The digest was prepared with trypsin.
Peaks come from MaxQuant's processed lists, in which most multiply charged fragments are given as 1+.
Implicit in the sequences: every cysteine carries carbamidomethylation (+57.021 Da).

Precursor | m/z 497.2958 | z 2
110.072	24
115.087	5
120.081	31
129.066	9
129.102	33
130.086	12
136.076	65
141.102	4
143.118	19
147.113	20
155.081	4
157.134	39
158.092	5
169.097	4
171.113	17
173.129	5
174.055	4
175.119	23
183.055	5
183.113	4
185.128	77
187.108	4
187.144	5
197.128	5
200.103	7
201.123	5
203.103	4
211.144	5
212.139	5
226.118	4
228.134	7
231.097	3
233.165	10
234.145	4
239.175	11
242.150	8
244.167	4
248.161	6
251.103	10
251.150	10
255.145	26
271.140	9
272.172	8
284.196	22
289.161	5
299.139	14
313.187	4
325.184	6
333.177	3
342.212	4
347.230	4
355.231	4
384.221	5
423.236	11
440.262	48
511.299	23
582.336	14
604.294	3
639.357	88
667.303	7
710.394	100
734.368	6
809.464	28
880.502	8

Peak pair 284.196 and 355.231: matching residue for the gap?
The peaks are 71.035 apart, matching alanine (A) with residue mass 71.037.

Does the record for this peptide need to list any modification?
Modifications to report: none.

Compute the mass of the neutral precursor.
Computed: 992.577 Da. Method: (m/z − 1.00728) × 2.

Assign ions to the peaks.
y1 (175.12); y2 (272.17); y4 (440.26); y5 (511.30); y6 (582.34); y7 (639.36); y8 (710.39); y9 (809.46); y10 (880.50); b2 (185.13); b3 (284.20); b4 (355.23); y1-NH3 (158.09); y2-NH3 (255.15); y4-NH3 (423.24); a2 (157.13); internal-AG (129.07); internal-AP-CO (141.10); internal-AV-CO (143.12); internal-AP (169.10); internal-AV (171.11); internal-AGA (200.10); internal-VAG (228.13); internal-AVA (242.15); internal-AGAA (271.14)

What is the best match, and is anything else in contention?
  LAVAGAAPAPR, 0.99

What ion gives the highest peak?
The peak at m/z 710.394 is y8: the last 8 residues (AGAAPAPR), charge 1+.

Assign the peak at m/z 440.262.
mz=440.262; ion=y4; description=the last 4 residues (PAPR), charge 1+